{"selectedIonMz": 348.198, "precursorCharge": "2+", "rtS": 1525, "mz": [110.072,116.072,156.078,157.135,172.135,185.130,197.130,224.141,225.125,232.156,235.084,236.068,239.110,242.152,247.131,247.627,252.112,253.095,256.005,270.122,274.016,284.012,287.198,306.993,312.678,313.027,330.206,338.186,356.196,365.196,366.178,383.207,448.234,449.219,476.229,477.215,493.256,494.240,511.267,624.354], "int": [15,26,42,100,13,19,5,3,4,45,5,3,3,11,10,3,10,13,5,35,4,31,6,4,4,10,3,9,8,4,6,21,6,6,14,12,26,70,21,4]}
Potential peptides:
#1 ALQLNH: high, 99%
PTMs: none
Formula: C30H50N10O9
Calculated mass: 694.3762 Da
Share of listed intensity explained: 64%
Bond coverage: 5 of 5
Precursor neutral mass: 694.381 Da
Stretches of unproven order: none
Peak annotations: y1 = 156.078, y2 = 270.122, y3 = 383.207, y4 = 511.267, y5 = 624.354, y5++ = 312.678, b2 = 185.130, y2-H2O = 252.112, y2-NH3 = 253.095, y3-H2O = 365.196, y3-NH3 = 366.178, y4-H2O = 493.256, y4-NH3 = 494.240, a2 = 157.135, LQ internal = 242.152, QLN internal = 356.196, immonium H = 110.072

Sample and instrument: Organism(s): Homo sapiens. Precursors were fragmented using HCD.